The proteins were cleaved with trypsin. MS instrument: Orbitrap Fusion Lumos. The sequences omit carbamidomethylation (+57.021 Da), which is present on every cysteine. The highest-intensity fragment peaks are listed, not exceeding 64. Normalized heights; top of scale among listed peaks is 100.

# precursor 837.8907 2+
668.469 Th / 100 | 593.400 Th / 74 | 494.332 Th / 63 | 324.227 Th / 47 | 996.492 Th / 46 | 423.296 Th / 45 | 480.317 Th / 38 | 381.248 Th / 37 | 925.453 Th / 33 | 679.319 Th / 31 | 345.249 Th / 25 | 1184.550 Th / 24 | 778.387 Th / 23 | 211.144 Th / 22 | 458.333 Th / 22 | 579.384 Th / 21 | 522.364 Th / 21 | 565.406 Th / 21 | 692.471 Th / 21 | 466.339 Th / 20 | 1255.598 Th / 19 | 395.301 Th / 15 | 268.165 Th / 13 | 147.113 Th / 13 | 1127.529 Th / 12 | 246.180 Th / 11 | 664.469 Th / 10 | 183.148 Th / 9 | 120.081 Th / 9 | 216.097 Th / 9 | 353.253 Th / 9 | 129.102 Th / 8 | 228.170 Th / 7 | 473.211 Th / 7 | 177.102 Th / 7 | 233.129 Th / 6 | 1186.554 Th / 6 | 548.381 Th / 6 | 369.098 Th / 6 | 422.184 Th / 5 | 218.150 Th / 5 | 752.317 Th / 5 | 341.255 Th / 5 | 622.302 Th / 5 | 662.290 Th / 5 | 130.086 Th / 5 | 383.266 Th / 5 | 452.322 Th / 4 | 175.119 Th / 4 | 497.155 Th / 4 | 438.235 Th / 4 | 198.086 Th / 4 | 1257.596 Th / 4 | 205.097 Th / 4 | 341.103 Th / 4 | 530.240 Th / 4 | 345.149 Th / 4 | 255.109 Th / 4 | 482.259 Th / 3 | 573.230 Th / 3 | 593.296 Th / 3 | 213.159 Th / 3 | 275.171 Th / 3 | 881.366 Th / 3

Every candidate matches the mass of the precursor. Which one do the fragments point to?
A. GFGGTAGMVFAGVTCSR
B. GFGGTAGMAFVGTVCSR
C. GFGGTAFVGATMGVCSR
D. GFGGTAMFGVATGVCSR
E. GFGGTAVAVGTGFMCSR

Option B.

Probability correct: 99%
Peaks accounted for: 120.081 = imm(F), 175.119 = y1, 177.102 = a2, 198.086 = int. GGT-H2O, 205.097 = b2, 216.097 = int. GGT, 422.184 = y3, 473.211 = b6-H2O, 530.240 = b7-H2O, 622.302 = y5, 662.290 = y6-NH3, 679.319 = y6, 778.387 = y7, 925.453 = y8, 996.492 = y9, 1127.529 = y10, 1184.550 = y11, 1255.598 = y12